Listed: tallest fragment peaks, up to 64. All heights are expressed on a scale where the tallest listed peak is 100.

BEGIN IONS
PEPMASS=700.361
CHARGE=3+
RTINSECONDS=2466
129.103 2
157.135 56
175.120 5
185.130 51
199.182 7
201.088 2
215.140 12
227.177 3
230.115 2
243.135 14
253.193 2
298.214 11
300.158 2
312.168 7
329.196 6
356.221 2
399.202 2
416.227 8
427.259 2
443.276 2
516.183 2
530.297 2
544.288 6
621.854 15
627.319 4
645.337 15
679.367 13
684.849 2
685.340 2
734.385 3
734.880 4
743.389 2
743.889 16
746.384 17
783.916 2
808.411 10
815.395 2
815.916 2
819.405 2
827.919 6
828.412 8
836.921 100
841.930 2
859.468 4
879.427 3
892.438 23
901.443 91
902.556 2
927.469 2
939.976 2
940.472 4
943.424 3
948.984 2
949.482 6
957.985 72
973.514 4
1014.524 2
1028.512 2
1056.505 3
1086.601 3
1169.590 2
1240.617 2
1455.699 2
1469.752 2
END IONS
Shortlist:
  ALLEGEEDRLNLTTQSPGR (0.99)
Mods: none; Chemical formula: C87H147N27O33; Share of listed intensity explained: 91%; Backbone bonds with an ion: 17 of 18; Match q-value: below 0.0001; Protein's organism: Trichoplusia ni
Marked peaks: 157.135 -> a2; 175.120 -> y1; 185.130 -> b2; 199.182 -> internal LL-CO; 215.140 -> internal LT; 227.177 -> internal LL; 230.115 -> internal TQ; 243.135 -> internal LE; 298.214 -> b3; 300.158 -> internal LEG; 312.168 -> y3-NH3; 329.196 -> y3; 356.221 -> internal LLE; 399.202 -> y4-NH3; 416.227 -> y4; 427.259 -> b4; 544.288 -> y5; 621.854 -> y11²⁺; 627.319 -> y6-H2O; 645.337 -> y6; 679.367 -> y12²⁺; 734.880 -> y13-H2O²⁺; 743.889 -> y13²⁺; 746.384 -> y7; 808.411 -> y14²⁺; 827.919 -> y15-H2O²⁺; 828.412 -> y15-NH3²⁺; 836.921 -> y15²⁺; 859.468 -> y8; 892.438 -> y16-H2O²⁺; 901.443 -> y16²⁺; 948.984 -> y17-H2O²⁺; 957.985 -> y17²⁺; 973.514 -> y9; 1014.524 -> y18²⁺; 1086.601 -> y10; 1240.617 -> b11; 1469.752 -> y13-NH3

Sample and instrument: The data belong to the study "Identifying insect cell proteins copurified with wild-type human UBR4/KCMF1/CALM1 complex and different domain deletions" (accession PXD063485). Sampled organism(s): Trichoplusia ni. Recorded for this sample: strain: High Five cells; material: purified recombinant human UBR4/KCMF1/CALM1 complex with copurified insect proteins; extract: HisTrap affinity and size-exclusion purification. Digested with trypsin. Acquired on Orbitrap Exploris 480 with HCD.